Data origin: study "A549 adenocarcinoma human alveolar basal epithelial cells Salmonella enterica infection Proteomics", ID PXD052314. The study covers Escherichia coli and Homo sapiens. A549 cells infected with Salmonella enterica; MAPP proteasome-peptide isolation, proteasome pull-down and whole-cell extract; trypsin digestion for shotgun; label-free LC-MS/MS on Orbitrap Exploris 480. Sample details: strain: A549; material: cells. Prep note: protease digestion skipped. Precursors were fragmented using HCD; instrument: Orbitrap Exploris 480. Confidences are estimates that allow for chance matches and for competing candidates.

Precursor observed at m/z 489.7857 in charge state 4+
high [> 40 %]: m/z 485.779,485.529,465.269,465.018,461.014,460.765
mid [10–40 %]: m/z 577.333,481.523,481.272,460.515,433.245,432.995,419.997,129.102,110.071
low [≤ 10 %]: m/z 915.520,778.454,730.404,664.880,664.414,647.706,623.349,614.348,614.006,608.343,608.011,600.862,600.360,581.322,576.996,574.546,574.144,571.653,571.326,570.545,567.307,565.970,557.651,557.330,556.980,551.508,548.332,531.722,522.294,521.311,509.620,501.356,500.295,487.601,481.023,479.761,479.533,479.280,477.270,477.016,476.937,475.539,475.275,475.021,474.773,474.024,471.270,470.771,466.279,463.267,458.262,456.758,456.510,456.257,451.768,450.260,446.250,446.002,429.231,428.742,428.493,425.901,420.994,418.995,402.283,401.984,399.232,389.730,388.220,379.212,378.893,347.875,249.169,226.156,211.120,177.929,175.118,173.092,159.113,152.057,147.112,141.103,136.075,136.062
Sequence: ARLRMEKRHNYVRKV [99%]
Modified residues: none
Explained intensity: 30%
Species: Homo sapiens
Precursor neutral mass: 1955.114 Da
Order not fixed by the main ion series: A1-R2, L3-R4, K7-R8, R13-V15
Peak annotations:
m/z 110.071: imm H
m/z 136.075: imm Y
m/z 211.120: b(2)-NH3
m/z 249.169: b(4)++
m/z 347.875: b(8)+++
m/z 379.212: b(6)++
m/z 389.730: y(6)++
m/z 402.283: y(3)
m/z 458.262: y(7)++
m/z 485.529: p-NH3++++
m/z 485.779: p-NH3++++ iso1
m/z 501.356: y(4)
m/z 521.311: b(8)++
m/z 576.996: y(13)+++
m/z 577.333: y(13)+++ iso1
m/z 581.322: b(9)-NH3++
m/z 600.360: y(9)++
m/z 600.862: y(9)++ iso1
m/z 664.414: y(5)
m/z 664.880: y(10)++
m/z 730.404: y(11)++
m/z 778.454: y(6)
m/z 915.520: y(7)